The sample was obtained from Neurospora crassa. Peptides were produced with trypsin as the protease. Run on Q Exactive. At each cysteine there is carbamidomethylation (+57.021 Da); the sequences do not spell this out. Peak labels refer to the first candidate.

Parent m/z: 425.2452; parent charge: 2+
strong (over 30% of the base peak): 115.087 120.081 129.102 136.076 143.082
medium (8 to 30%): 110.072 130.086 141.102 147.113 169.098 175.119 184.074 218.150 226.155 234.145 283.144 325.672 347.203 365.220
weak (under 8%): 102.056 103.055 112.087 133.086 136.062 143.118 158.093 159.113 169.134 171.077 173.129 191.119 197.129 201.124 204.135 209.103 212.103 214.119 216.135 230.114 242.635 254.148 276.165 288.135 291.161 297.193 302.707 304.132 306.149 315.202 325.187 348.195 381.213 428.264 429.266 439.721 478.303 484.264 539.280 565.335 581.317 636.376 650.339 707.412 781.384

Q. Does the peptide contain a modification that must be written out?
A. No.

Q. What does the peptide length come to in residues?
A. Its length is 9 residues.

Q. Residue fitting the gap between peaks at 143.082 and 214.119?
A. Taking the difference yields 71.037, in agreement with alanine (A), residue mass 71.037.

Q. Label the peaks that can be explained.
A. a2 at 115.087, imm. F at 120.081, y1-H2O at 129.102, y1-NH3 at 130.086, b2 at 143.082, y1 at 147.113, y2-NH3 at 201.124, int. AAS-H2O at 212.103, b3 at 214.119, y2 at 218.150, int. AAS at 230.114, y3-NH3 at 348.195, y3 at 365.220, y8-NH3²⁺ at 381.213, y4 at 478.303, y5 at 565.335, y6 at 636.376, y7 at 707.412

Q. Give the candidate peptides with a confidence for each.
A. AAAASIFAK
How sure: confident
Alternative assignments: none found

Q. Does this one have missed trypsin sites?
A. None were missed.

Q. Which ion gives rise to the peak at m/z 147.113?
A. m/z 147.113 is assigned as y1, that is, the last residue (K), charge 1+.

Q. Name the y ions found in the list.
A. y1, y2, y3, y4, y5, y6 and y7.

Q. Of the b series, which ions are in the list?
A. b2 and b3.